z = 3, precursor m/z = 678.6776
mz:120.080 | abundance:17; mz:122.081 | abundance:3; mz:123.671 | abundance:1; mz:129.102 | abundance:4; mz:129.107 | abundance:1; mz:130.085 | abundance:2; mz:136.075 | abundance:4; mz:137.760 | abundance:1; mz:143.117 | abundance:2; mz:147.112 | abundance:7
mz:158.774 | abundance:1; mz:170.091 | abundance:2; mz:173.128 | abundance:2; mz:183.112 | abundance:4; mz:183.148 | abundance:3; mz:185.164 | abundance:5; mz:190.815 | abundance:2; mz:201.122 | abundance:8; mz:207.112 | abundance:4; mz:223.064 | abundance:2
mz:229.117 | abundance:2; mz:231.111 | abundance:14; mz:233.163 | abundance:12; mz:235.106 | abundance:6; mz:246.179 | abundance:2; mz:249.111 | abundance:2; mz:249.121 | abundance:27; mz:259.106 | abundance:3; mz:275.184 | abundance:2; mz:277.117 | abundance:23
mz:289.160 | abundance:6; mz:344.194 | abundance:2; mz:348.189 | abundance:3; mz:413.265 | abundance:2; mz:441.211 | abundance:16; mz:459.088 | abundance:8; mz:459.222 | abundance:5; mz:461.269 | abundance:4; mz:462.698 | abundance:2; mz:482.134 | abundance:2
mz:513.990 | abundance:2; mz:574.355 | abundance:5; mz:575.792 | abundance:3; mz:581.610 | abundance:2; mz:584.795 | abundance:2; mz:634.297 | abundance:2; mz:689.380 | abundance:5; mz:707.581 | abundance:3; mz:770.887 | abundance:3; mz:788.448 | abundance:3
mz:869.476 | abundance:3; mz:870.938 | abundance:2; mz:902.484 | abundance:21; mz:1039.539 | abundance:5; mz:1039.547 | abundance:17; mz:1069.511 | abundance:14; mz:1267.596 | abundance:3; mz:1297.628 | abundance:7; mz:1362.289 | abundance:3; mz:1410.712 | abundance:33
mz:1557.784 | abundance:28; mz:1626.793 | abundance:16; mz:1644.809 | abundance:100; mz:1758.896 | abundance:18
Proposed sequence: EFISFLEEHNVDLTNVK (confidence 0.99)
Calculated mass: 2033.0106 Da
Share of listed intensity explained: 71%
Backbone bonds with an ion: 14 of 16
Ion assignments:
mz:120.080 | abundance:17 | ion:imm(F); mz:122.081 | abundance:3 | ion:unknown; mz:123.671 | abundance:1 | ion:unknown; mz:129.102 | abundance:4 | ion:y1-H2O; mz:129.107 | abundance:1 | ion:unknown; mz:130.085 | abundance:2 | ion:y1-NH3; mz:136.075 | abundance:4 | ion:unknown; mz:137.760 | abundance:1 | ion:unknown; mz:143.117 | abundance:2 | ion:unknown; mz:147.112 | abundance:7 | ion:y1
mz:158.774 | abundance:1 | ion:unknown; mz:170.091 | abundance:2 | ion:unknown; mz:173.128 | abundance:2 | ion:int. IS-CO; mz:183.112 | abundance:4 | ion:int. IS-H2O; mz:183.148 | abundance:3 | ion:unknown; mz:185.164 | abundance:5 | ion:unknown; mz:190.815 | abundance:2 | ion:unknown; mz:201.122 | abundance:8 | ion:int. IS; mz:207.112 | abundance:4 | ion:int. SF-CO; mz:223.064 | abundance:2 | ion:unknown
mz:229.117 | abundance:2 | ion:int. DL; mz:231.111 | abundance:14 | ion:unknown; mz:233.163 | abundance:12 | ion:unknown; mz:235.106 | abundance:6 | ion:int. SF; mz:246.179 | abundance:2 | ion:y2; mz:249.111 | abundance:2 | ion:unknown; mz:249.121 | abundance:27 | ion:a2; mz:259.106 | abundance:3 | ion:b2-H2O; mz:275.184 | abundance:2 | ion:unknown; mz:277.117 | abundance:23 | ion:b2
mz:289.160 | abundance:6 | ion:unknown; mz:344.194 | abundance:2 | ion:unknown; mz:348.189 | abundance:3 | ion:int. FIS; mz:413.265 | abundance:2 | ion:unknown; mz:441.211 | abundance:16 | ion:unknown; mz:459.088 | abundance:8 | ion:unknown; mz:459.222 | abundance:5 | ion:b4-H2O; mz:461.269 | abundance:4 | ion:y4; mz:462.698 | abundance:2 | ion:unknown; mz:482.134 | abundance:2 | ion:unknown
mz:513.990 | abundance:2 | ion:unknown; mz:574.355 | abundance:5 | ion:y5; mz:575.792 | abundance:3 | ion:y10-H2O^2+; mz:581.610 | abundance:2 | ion:unknown; mz:584.795 | abundance:2 | ion:y10^2+; mz:634.297 | abundance:2 | ion:unknown; mz:689.380 | abundance:5 | ion:y6; mz:707.581 | abundance:3 | ion:unknown; mz:770.887 | abundance:3 | ion:y13-NH3^2+; mz:788.448 | abundance:3 | ion:y7
mz:869.476 | abundance:3 | ion:unknown; mz:870.938 | abundance:2 | ion:y15-NH3^2+; mz:902.484 | abundance:21 | ion:y8; mz:1039.539 | abundance:5 | ion:unknown; mz:1039.547 | abundance:17 | ion:y9; mz:1069.511 | abundance:14 | ion:unknown; mz:1267.596 | abundance:3 | ion:unknown; mz:1297.628 | abundance:7 | ion:y11; mz:1362.289 | abundance:3 | ion:unknown; mz:1410.712 | abundance:33 | ion:y12
mz:1557.784 | abundance:28 | ion:y13; mz:1626.793 | abundance:16 | ion:y14-H2O; mz:1644.809 | abundance:100 | ion:y14; mz:1758.896 | abundance:18 | ion:unknown

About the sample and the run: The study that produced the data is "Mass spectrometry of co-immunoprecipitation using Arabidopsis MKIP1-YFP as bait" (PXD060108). Sampled organism(s): Arabidopsis thaliana. Sample details: strain: Col-0; extract: anti-YFP co-immunoprecipitate. The protease here was trypsin. Analysis was carried out on Q Exactive. Fragment peaks have been charge-reduced to 1+ wherever their charge could be determined.